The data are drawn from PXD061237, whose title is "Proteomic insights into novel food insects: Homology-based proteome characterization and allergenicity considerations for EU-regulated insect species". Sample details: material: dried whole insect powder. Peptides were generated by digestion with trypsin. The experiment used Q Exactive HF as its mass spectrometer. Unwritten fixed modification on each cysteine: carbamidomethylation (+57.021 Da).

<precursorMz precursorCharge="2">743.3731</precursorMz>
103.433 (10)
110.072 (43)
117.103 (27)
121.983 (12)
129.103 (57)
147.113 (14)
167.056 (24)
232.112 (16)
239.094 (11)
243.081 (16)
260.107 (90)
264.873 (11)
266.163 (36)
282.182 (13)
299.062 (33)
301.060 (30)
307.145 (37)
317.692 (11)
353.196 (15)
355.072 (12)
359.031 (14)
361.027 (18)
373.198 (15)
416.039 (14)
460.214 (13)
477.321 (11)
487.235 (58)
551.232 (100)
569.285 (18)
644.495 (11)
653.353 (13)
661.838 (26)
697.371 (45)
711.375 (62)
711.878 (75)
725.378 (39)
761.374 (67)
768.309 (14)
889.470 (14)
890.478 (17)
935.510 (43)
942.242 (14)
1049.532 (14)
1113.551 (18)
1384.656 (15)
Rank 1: VCISHKPLPM(ox)CK
Match probability: 99%
Modified residues: oxidation on M10 | Elemental formula: C63H108N18O17S3 | Monoisotopic mass: 1484.7302 Da | Intensity explained: 68% | Bond coverage: 8 of 11 | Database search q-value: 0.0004 | Observed mass: 1484.732 Da
What each peak is:
147.113 → y1
307.145 → y2
551.232 → y4
761.374 → y6
889.470 → y7
1113.551 → y9
260.107 → b2
373.198 → b3
460.214 → b4
725.378 → b6
935.510 → b8
129.103 → y1-H2O
487.235 → y4-CH4SO
697.371 → y6-CH4SO
232.112 → a2
711.375 → parent-CH4SO++
266.163 → int HK
353.196 → int SHK
110.072 → imm. H
711.878 → parent-CH4SO++ iso1